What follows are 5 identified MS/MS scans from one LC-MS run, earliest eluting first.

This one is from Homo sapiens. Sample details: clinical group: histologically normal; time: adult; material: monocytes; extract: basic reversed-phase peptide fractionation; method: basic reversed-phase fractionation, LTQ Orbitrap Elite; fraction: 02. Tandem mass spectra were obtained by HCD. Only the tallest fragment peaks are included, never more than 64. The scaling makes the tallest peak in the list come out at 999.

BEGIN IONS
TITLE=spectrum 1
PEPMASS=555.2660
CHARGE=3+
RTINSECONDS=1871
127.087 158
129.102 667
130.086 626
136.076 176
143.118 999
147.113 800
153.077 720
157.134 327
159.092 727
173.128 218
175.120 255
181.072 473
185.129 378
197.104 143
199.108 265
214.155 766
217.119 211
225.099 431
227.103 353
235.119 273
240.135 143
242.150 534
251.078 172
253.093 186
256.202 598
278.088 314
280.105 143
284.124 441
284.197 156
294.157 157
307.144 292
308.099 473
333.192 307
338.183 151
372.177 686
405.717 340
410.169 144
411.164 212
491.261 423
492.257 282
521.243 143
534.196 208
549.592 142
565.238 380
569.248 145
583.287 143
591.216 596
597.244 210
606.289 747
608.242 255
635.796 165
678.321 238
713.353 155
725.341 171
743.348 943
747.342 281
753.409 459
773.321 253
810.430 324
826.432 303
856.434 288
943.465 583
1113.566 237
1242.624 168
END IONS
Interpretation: [+43.0058]-HSGPEGLSIHDGTWK
Estimated probability: 99%
Lower-ranked matches: none close
Molecular formula: C72H106N22O24
Cleavages seen: 10 of 14
Interpreted peaks: 147.11 -> y1 | 333.19 -> y2 | 491.26 -> y4 | 606.29 -> y5 | 743.35 -> y6 | 372.18 -> y6++ | 856.43 -> y7 | 943.47 -> y8 | 1113.57 -> y10 | 181.07 -> b1 | 608.24 -> b6 | 129.10 -> y1-H2O | 130.09 -> y1-NH3 | 725.34 -> y6-H2O | 153.08 -> a1 | 549.59 -> parent-NH3+++ | 284.12 -> GPE internal | 338.18 -> SIH internal | 411.16 -> HDGT internal | 159.09 -> immonium W

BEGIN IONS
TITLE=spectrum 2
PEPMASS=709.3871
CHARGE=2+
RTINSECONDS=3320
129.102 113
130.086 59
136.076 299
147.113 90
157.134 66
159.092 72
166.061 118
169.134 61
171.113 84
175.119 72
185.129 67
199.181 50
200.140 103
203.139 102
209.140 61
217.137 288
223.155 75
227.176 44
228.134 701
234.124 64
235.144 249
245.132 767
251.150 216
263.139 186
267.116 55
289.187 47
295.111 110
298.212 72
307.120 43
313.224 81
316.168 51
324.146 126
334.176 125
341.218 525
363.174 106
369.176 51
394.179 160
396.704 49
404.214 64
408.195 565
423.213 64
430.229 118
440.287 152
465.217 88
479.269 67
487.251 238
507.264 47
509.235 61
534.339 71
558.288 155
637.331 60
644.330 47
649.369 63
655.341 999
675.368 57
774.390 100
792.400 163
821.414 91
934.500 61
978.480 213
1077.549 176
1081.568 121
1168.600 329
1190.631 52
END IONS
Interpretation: [+43.0058]-ALLVWHPAGPGEK
Estimated probability: 99%
Lower-ranked matches: none close
Molecular formula: C66H100N18O17
Cleavages seen: 9 of 12
Interpreted peaks: 147.11 -> y1 | 430.23 -> y4 | 487.25 -> y5 | 558.29 -> y6 | 655.34 -> y7 | 792.40 -> y8 | 396.70 -> y8++ | 978.48 -> y9 | 1077.55 -> y10 | 1190.63 -> y11 | 228.13 -> b2 | 341.22 -> b3 | 440.29 -> b4 | 129.10 -> y1-H2O | 130.09 -> y1-NH3 | 637.33 -> y7-H2O | 774.39 -> y8-H2O | 200.14 -> a2 | 313.22 -> a3 | 199.18 -> LL-CO internal | 227.18 -> LL internal | 324.15 -> WH internal | 423.21 -> VWH internal | 509.24 -> PAGPGE internal | 159.09 -> immonium W

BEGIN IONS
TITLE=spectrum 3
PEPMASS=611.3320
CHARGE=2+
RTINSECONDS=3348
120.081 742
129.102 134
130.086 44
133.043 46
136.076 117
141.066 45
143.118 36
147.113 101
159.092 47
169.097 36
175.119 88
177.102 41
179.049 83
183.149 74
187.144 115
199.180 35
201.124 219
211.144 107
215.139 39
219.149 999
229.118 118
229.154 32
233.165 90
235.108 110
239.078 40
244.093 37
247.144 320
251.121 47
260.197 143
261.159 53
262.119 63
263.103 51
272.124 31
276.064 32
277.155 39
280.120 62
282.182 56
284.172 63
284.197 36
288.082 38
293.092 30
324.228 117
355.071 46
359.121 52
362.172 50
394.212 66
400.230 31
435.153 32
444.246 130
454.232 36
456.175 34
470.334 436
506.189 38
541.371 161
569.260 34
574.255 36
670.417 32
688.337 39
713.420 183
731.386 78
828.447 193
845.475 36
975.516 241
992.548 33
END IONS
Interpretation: FVFDGDAPLLK
Estimated probability: 99%
Lower-ranked matches: none close
Molecular formula: C59H88N12O16
Cleavages seen: 7 of 10
Interpreted peaks: 147.11 -> y1 | 260.20 -> y2 | 470.33 -> y4 | 541.37 -> y5 | 713.42 -> y7 | 828.45 -> y8 | 975.52 -> y9 | 247.14 -> b2 | 394.21 -> b3 | 129.10 -> y1-H2O | 130.09 -> y1-NH3 | 219.15 -> a2 | 169.10 -> AP internal | 183.15 -> PL-CO internal | 211.14 -> PL internal | 235.11 -> FD-CO internal | 244.09 -> GDA internal | 263.10 -> FD internal | 282.18 -> APL internal | 288.08 -> DGD internal | 324.23 -> PLL internal | 359.12 -> DGDA internal | 362.17 -> VFD internal | 435.15 -> FDGD internal | 120.08 -> immonium F

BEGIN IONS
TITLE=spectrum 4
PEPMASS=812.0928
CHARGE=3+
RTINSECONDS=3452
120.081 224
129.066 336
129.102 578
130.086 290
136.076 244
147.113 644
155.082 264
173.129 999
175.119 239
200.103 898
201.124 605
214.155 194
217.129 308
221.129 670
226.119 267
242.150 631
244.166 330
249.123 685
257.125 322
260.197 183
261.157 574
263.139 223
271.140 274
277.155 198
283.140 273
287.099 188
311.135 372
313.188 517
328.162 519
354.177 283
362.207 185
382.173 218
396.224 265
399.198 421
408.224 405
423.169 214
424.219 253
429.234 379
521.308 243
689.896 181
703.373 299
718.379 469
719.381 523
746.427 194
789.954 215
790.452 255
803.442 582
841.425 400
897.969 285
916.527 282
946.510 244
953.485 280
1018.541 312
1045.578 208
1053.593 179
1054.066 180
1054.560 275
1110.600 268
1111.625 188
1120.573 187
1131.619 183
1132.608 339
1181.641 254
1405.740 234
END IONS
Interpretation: AGAQALQLFESHAGHLGPQLFNK
Estimated probability: 99%
Lower-ranked matches: none close
Molecular formula: C110H168N32O31
Cleavages seen: 17 of 22
Interpreted peaks: 147.11 -> y1 | 261.16 -> y2 | 408.22 -> y3 | 521.31 -> y4 | 746.43 -> y6 | 803.44 -> y7 | 916.53 -> y8 | 1053.59 -> y9 | 1110.60 -> y10 | 1181.64 -> y11 | 1405.74 -> y13 | 703.37 -> y13++ | 841.43 -> y15++ | 897.97 -> y16++ | 1018.54 -> y18++ | 1054.07 -> y19++ | 129.07 -> b2 | 200.10 -> b3 | 328.16 -> b4 | 399.20 -> b5 | 129.10 -> y1-H2O | 130.09 -> y1-NH3 | 953.49 -> y17-NH3++ | 311.14 -> b4-NH3 | 382.17 -> b5-NH3 | 155.08 -> GP internal | 214.16 -> LQ-CO internal | 226.12 -> PQ internal | 242.15 -> LQ internal | 257.13 -> GAQ internal | 271.14 -> AQA internal | 283.14 -> GPQ internal | 313.19 -> QAL internal | 396.22 -> LGPQ internal | 120.08 -> immonium F | 1054.56 -> y19++ isotope

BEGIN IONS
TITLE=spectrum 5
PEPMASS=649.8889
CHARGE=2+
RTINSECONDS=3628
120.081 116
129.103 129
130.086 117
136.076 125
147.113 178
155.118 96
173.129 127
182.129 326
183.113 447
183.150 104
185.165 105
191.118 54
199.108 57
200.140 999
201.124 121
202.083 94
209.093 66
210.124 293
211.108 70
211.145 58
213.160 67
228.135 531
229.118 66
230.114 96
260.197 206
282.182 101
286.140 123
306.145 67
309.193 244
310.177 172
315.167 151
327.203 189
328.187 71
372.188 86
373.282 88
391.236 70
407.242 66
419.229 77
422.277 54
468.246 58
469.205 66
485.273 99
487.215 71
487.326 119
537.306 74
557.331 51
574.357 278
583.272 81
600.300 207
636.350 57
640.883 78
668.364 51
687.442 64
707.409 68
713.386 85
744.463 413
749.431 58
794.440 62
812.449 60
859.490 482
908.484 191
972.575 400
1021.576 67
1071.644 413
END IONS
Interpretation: QVVLDGLSNILK
Estimated probability: 99%
Lower-ranked matches: none close
Molecular formula: C58H103N15O18
Cleavages seen: 10 of 11
Interpreted peaks: 147.11 -> y1 | 260.20 -> y2 | 373.28 -> y3 | 487.33 -> y4 | 574.36 -> y5 | 687.44 -> y6 | 744.46 -> y7 | 859.49 -> y8 | 972.58 -> y9 | 1071.64 -> y10 | 228.14 -> b2 | 327.20 -> b3 | 812.45 -> b8 | 129.10 -> y1-H2O | 130.09 -> y1-NH3 | 557.33 -> y5-NH3 | 210.12 -> b2-H2O | 211.11 -> b2-NH3 | 309.19 -> b3-H2O | 310.18 -> b3-NH3 | 422.28 -> b4-H2O | 537.31 -> b5-H2O | 707.41 -> b7-H2O | 794.44 -> b8-H2O | 908.48 -> b9-H2O | 1021.58 -> b10-H2O | 200.14 -> a2 | 640.88 -> parent-H2O++ | 173.13 -> LS-CO internal | 183.11 -> LS-H2O internal | 185.17 -> VL-CO internal | 201.12 -> LS internal | 202.08 -> SN internal | 213.16 -> VL internal | 229.12 -> LD internal | 286.14 -> LDG internal | 315.17 -> LSN internal | 328.19 -> VLD internal | 372.19 -> GLSN internal